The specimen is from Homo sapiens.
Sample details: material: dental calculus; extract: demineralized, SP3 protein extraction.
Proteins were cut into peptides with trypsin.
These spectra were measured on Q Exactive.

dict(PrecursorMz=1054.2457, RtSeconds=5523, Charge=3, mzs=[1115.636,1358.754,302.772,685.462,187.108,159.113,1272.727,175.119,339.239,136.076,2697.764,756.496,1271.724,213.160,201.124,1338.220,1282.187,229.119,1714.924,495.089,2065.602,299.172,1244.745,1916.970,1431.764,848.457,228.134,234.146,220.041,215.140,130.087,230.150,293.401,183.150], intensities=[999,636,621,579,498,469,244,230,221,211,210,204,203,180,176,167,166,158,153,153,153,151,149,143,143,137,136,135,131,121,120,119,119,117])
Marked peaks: 130.087 y1-NH3 | 159.113 a2 | 187.108 b2 | 201.124 LS internal | 213.160 VL internal | 215.140 IT internal | 229.119 DL internal | 230.150 TK internal | 234.146 y2 | 299.172 LGQ internal | 339.239 PLK internal | 685.462 y6 | 756.496 y7 | 1115.636 y10 | 1271.724 y12 | 1272.727 y12 isotope | 1338.220 y26++ | 1358.754 y13 | 1714.924 y17 | 1916.970 y19
Sequence: SVLGQLGITKVFSN[+0.9840]GADLSGVTEEAPLKLSK picked at isotope +1
Estimated confidence: fairly confident
Runners-up: none
Monoisotopic mass: 3158.7075 Da | Share of listed intensity explained: 68% | Backbone bonds with an ion: 10 of 30 | Source protein: Alpha-1-antitrypsin (SERPINA1, P01009) | Species: Homo sapiens